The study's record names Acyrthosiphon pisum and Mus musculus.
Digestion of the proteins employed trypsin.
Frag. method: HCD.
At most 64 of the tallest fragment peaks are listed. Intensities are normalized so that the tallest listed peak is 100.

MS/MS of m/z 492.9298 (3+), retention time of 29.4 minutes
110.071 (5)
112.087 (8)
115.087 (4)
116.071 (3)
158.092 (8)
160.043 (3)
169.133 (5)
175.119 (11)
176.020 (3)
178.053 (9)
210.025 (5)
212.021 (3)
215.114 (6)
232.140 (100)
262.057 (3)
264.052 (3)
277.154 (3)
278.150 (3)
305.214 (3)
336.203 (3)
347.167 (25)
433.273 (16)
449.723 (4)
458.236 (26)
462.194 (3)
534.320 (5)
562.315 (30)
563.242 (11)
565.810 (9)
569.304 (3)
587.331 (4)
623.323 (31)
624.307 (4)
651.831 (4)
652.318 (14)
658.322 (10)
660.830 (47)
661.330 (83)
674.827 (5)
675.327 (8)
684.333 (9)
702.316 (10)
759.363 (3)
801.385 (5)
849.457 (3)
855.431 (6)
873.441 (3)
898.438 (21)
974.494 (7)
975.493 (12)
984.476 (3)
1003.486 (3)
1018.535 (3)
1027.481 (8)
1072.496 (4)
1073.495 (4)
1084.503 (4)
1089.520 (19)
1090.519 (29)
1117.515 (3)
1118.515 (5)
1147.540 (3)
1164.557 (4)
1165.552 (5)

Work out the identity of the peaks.
y1 at 175.12, y2 at 232.14, y3 at 347.17, y4 at 462.19, y5 at 563.24, y8++ at 458.24, b1 at 433.27, b2 at 562.32, b7++ at 565.81, b8++ at 623.32, b9++ at 651.83, y1-NH3 at 158.09, y2-NH3 at 215.11, y6-NH3 at 702.32, y7-NH3 at 801.39, y8-NH3 at 898.44, y8-NH3++ at 449.72, y9-NH3 at 1027.48, a2 at 534.32, PVRTD internal at 569.30, PVRTDD internal at 684.33, R-NH3 immonium at 112.09, whole tag at 305.21

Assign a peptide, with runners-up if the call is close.
[+304.2071]-QEPVRTDDGR
Certainty: very strong, 99%

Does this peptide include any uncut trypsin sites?
1 missed: after R5.

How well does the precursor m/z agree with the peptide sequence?
We calculate m/z 492.9290, so the error is +1.5 ppm.